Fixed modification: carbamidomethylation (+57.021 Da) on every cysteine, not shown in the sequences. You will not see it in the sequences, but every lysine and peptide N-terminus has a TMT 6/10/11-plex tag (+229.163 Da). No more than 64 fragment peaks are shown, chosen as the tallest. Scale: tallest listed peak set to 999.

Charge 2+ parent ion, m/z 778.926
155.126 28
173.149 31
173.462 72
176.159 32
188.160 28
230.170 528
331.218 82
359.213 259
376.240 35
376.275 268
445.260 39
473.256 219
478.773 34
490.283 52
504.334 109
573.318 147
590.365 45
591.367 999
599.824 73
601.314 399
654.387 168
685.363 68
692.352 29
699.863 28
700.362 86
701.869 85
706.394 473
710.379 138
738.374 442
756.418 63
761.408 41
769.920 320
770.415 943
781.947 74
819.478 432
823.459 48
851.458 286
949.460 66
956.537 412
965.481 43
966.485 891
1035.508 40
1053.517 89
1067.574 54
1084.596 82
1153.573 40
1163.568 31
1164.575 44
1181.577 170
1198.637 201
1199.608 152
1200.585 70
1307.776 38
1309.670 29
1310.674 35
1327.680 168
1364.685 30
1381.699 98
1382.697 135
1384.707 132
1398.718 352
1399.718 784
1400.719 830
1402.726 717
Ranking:
1. ENQHLDSQK (very strong)
Formula: C60[13C]8H111N17[15N]2O22 | Monoisotopic mass: 1555.8360 Da | Cleavages seen: 8 of 8 | Protein: A-kinase anchor protein 4 (AKAP4, Q5JQC9) | Position in protein: 615-623 | Taxon: Homo sapiens | Observed mass: 1555.837 Da
Annotated peaks: 230.17 is cleaved tag; 331.22 is a1; 359.21 is b1; 376.28 is y1; 445.26 is a2; 473.26 is b2; 478.77 is y6++; 504.33 is y2; 573.32 is a3; 591.37 is y3; 599.82 is y8++; 601.31 is b3; 706.39 is y4; 710.38 is a4; 738.37 is b4; 769.92 is precursor-H2O++; 770.42 is precursor-NH3++; 819.48 is y5; 823.46 is a5; 851.46 is b5; 949.46 is b6-NH3; 956.54 is y6; 966.49 is b6; 1035.51 is b7-H2O; 1053.52 is b7; 1067.57 is y7-NH3; 1084.60 is y7; 1163.57 is b8-H2O; 1164.58 is b8-H2O 13C; 1181.58 is b8; 1198.64 is y8

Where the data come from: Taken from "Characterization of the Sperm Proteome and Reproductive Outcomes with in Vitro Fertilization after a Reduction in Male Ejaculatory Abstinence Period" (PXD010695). The sample originates from Homo sapiens. The sample: material: sperm from semen; clinical group: normal. Cleaved with trypsin. How were the spectra acquired? On Orbitrap Fusion, using HCD.